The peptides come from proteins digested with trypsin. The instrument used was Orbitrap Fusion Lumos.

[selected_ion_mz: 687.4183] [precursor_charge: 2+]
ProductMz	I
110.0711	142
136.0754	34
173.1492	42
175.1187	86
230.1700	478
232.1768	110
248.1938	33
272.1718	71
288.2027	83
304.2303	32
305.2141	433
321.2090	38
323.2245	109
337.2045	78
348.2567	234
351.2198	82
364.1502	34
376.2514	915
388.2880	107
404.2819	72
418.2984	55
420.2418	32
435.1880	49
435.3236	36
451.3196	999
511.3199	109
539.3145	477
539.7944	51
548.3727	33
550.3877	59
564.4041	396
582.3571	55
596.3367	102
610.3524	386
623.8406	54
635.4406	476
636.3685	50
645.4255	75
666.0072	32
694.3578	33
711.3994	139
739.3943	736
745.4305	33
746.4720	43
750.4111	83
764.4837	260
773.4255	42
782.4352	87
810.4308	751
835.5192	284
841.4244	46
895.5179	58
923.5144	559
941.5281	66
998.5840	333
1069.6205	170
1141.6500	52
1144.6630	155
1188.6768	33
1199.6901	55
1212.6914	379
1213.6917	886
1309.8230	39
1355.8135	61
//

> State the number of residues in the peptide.
The peptide has 7 residues.

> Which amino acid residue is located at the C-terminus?
Lysine, symbol K.

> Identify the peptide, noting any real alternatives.
[+304.2071]-AYAEALK[+304.2071] - 0.99

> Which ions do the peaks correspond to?
136.0754 imm. Y; 305.2141 whole tag; 348.2567 a1; 364.1502 int(YAE); 376.2514 b1; 435.1880 int(YAEA); 451.3196 y1; 511.3199 a2; 539.3145 b2; 564.4041 y2; 582.3571 a3; 610.3524 b3; 635.4406 y3; 711.3994 a4; 739.3943 b4; 746.4720 y4-H2O; 764.4837 y4; 782.4352 a5; 810.4308 b5; 835.5192 y5; 895.5179 a6; 923.5144 b6; 998.5840 y6

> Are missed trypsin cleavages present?
There are none.

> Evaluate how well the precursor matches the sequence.
Expected m/z 687.4178; deviation +0.7 ppm.

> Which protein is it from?
Tropomodulin-1 (Tmod1, P49813), residues 215 to 221.